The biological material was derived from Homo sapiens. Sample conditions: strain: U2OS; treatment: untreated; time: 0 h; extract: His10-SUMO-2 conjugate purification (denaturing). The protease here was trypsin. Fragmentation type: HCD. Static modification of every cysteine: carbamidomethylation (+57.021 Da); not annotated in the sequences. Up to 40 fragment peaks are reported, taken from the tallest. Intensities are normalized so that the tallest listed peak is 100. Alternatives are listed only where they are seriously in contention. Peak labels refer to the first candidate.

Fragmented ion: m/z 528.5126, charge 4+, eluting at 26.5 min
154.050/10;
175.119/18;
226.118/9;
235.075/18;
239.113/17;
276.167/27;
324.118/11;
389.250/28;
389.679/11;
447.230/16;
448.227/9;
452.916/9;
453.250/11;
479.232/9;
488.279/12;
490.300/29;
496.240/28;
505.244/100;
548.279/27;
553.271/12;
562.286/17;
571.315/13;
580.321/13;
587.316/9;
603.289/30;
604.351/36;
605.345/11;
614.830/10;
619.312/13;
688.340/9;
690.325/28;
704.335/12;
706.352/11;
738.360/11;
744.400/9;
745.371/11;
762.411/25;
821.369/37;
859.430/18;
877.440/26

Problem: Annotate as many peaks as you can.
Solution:
175.119: y1
276.167: y2
389.250: y3
490.300: y4
604.351: y5
762.411: y7
877.440: y8
239.113: b2
448.227: b8^2+
505.244: b9^2+
587.316: y5-17
744.400: y7-18
859.430: y8-18
389.679: b7-18^2+
496.240: b9-18^2+
226.118: int(PQ)

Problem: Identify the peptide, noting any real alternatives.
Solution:
1. HTQDSARVNPQDGTNTLTR | very high

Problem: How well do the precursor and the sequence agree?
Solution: Compared with the calculated m/z (528.5111), the error amounts to +2.9 ppm.

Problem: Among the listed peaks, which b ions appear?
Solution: b2, b8 and b9.

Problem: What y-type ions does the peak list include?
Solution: y1, y2, y3, y4, y5, y7 and y8.